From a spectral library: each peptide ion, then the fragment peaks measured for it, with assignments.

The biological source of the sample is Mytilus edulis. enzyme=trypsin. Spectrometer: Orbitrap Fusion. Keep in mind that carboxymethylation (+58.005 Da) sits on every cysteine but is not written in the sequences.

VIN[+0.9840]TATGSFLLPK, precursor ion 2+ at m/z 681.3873
[
mz = 129.10 intensity = 45 label = y1-H2O
mz = 147.11 intensity = 57 label = y1
mz = 156.08 intensity = 98
mz = 173.13 intensity = 259
mz = 173.51 intensity = 102
mz = 183.15 intensity = 338 label = internal LP-CO
mz = 185.17 intensity = 999 label = a2
mz = 201.12 intensity = 101 label = internal IN[+0.9840]-CO
mz = 211.15 intensity = 192 label = internal LP
mz = 213.16 intensity = 293 label = b2
mz = 217.08 intensity = 84 label = internal N[+0.9840]T
mz = 226.16 intensity = 72 label = y2-H2O
mz = 229.12 intensity = 44 label = internal IN[+0.9840]
mz = 235.12 intensity = 140
mz = 244.17 intensity = 511 label = y2
mz = 253.13 intensity = 408
mz = 270.11 intensity = 78
mz = 295.11 intensity = 39
mz = 312.16 intensity = 52
mz = 328.19 intensity = 133 label = b3
mz = 357.25 intensity = 124 label = y3
mz = 374.21 intensity = 46
mz = 383.19 intensity = 34
mz = 405.22 intensity = 74 label = internal GSFL
mz = 429.24 intensity = 54 label = b4
mz = 470.34 intensity = 50 label = y4
mz = 482.26 intensity = 32
mz = 488.25 intensity = 41
mz = 500.28 intensity = 41
mz = 503.25 intensity = 42
mz = 506.26 intensity = 44
mz = 580.80 intensity = 97
mz = 601.34 intensity = 54
mz = 619.35 intensity = 46
mz = 657.34 intensity = 36
mz = 658.35 intensity = 47 label = b7
mz = 660.34 intensity = 33
mz = 662.29 intensity = 59
mz = 672.38 intensity = 61
mz = 690.38 intensity = 32
mz = 698.34 intensity = 50
mz = 704.44 intensity = 53 label = y6
mz = 724.35 intensity = 47
mz = 757.37 intensity = 43
mz = 761.47 intensity = 191 label = y7
mz = 773.43 intensity = 36
mz = 775.37 intensity = 127
mz = 787.39 intensity = 39
mz = 793.39 intensity = 85
mz = 862.51 intensity = 377 label = y8
mz = 870.45 intensity = 46
mz = 888.45 intensity = 104
mz = 906.47 intensity = 78
mz = 907.46 intensity = 46
mz = 933.55 intensity = 181 label = y9
mz = 949.46 intensity = 72
mz = 950.46 intensity = 185
mz = 1005.54 intensity = 40 label = b10
mz = 1016.60 intensity = 40 label = y10-H2O
mz = 1034.60 intensity = 137 label = y10
mz = 1063.55 intensity = 37
mz = 1131.62 intensity = 93 label = y11-H2O
mz = 1149.63 intensity = 584 label = y11
mz = 1160.59 intensity = 41
]
Certainty: high